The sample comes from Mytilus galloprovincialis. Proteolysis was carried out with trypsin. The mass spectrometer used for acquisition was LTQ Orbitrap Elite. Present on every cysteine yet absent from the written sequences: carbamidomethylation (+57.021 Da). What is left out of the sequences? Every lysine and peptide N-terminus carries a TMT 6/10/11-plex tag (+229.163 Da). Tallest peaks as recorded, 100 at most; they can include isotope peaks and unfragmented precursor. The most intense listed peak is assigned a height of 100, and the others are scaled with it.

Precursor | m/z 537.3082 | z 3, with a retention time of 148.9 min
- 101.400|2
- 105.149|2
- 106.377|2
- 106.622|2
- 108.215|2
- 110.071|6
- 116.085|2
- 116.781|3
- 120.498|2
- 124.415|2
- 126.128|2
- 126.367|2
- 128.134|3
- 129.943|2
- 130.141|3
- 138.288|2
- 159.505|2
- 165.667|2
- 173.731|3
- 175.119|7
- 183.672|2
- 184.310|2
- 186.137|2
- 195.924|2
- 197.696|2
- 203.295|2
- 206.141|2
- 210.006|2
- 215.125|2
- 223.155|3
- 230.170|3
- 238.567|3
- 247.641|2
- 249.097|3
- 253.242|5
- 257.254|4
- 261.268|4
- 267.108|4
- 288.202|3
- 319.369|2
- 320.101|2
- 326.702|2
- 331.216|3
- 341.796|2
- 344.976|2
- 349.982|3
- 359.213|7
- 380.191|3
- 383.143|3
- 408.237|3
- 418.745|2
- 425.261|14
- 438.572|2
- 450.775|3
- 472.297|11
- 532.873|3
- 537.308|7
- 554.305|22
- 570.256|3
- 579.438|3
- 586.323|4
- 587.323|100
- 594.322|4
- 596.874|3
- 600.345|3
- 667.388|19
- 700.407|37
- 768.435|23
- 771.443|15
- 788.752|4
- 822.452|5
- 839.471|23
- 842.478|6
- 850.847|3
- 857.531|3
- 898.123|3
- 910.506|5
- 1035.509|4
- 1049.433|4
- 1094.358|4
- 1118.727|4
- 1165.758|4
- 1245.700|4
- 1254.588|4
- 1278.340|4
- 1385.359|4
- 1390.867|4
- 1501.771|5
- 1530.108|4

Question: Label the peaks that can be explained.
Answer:
- 175.119: y1 +R
- 288.202: y2 +I
- 425.261: y3 +H
- 554.305: y4 +E
- 667.388: y5 +L
- 768.435: y6 +T
- 839.471: y7 +A
- 910.506: y8 +A
- 359.213: b1 +E
- 472.297: b2 +I
- 587.323: b3 +D
- 700.407: b4 +I
- 771.443: b5 +A
- 842.478: b6 +A
- 408.237: y3-17
- 822.452: y7-17
- 331.216: a1
- 537.308: prec^3
- 249.097: internal EH-18
- 267.108: internal EH
- 380.191: internal LEH
- 110.071: H immonium
- 230.170: intact tag
- 126.128: tag reporter
- 128.134: tag reporter
- 130.141: tag reporter

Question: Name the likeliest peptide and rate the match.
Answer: EIDIAATLEHIR
Chance of being right: 0.99

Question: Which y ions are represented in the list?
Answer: y1, y2, y3, y4, y5, y6, y7 and y8.